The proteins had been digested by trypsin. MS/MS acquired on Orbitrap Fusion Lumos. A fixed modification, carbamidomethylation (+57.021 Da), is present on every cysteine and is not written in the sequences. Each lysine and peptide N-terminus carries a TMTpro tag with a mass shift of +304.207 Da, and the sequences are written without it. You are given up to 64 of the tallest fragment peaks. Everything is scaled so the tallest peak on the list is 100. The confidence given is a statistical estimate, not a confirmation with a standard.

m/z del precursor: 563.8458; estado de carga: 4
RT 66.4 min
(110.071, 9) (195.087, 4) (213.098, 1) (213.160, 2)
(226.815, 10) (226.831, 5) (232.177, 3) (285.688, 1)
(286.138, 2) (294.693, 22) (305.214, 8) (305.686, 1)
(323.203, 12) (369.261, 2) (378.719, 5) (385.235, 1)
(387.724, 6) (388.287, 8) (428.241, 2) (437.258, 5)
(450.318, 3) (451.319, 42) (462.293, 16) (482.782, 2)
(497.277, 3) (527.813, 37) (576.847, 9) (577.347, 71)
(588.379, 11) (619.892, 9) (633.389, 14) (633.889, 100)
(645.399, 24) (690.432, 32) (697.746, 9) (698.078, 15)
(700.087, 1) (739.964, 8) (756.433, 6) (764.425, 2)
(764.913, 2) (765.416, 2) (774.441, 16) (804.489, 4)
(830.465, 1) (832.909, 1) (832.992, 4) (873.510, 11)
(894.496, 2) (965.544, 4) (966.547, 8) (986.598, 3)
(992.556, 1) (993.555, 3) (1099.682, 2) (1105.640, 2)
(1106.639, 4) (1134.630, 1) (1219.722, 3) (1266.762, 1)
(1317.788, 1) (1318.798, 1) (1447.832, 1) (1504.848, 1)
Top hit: KGEMVLIVEGHK
Conf.: 0.99
Mods: only the fixed ones | Elemental formula: C83[13C]21H177N19[15N]6O26S | Precursor mass error: -0.1 ppm
Marked peaks: 451.32 is y1, 588.38 is y2, 294.69 is y2²⁺, 645.40 is y3, 323.20 is y3²⁺, 774.44 is y4, 387.72 is y4²⁺, 873.51 is y5, 437.26 is y5²⁺, 986.60 is y6, 1099.68 is y7, 369.26 is b1²⁺, 462.29 is b3²⁺, 527.81 is b4²⁺, 577.35 is b5²⁺, 1266.76 is b6, 633.89 is b6²⁺, 690.43 is b7²⁺, 739.96 is b8²⁺, 804.49 is b9²⁺, 832.99 is b10²⁺, 756.43 is y4-H2O, 378.72 is y4-H2O²⁺, 195.09 is internal GH, 213.16 is internal VL, 286.14 is internal VEG, 110.07 is imm H, 305.21 is tag ion